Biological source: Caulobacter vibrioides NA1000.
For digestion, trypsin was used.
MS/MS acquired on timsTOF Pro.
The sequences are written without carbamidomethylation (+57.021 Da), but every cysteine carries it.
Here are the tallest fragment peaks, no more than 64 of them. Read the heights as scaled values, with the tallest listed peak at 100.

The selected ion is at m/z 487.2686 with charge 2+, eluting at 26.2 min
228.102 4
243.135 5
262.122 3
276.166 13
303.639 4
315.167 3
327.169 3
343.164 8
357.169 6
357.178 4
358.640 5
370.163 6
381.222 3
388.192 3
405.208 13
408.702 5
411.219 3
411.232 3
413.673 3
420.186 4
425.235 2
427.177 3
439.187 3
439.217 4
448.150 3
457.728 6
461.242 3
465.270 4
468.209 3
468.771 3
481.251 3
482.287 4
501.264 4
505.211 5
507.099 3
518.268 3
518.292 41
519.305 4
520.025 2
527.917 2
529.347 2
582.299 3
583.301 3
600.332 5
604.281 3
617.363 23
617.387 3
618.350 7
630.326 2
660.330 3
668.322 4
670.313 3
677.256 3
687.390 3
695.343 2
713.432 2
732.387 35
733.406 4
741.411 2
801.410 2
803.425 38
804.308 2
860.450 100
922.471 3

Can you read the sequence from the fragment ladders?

Neutral mass 972.523 Da (precursor m/z 487.2686, 2+).

The y ions, taken from the C-terminus, build up from water plus a proton (19.018):
y2 276.166: +257.148 = a gap that may be E + K, or R + T (this step gives no order)
y3 405.208: +129.042 = E
y4 518.292: +113.084 = L/I
y5 617.363: +99.071 = V
y6 732.387: +115.024 = D
y7 803.425: +71.038 = A
y8 860.450: +57.025 = G
Mass difference, last y ion to MH+: 113.08 = L/I

Together the steps give LGADVLE[gap 257.148], with each open stretch written as its mass. Any L could be I.

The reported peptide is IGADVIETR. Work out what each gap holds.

257.148 = TR (calculated 257.149)
Total: 972.524 Da calculated, 972.523 Da from the precursor.

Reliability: firm
Assignments: y2 (276.166), y3 (405.208), y4 (518.292), y5 (617.363), y6 (732.387), y7 (803.425), y8 (860.450), b4 (357.178), y4-NH3 (501.264), y5-NH3 (600.332), IE internal (243.135)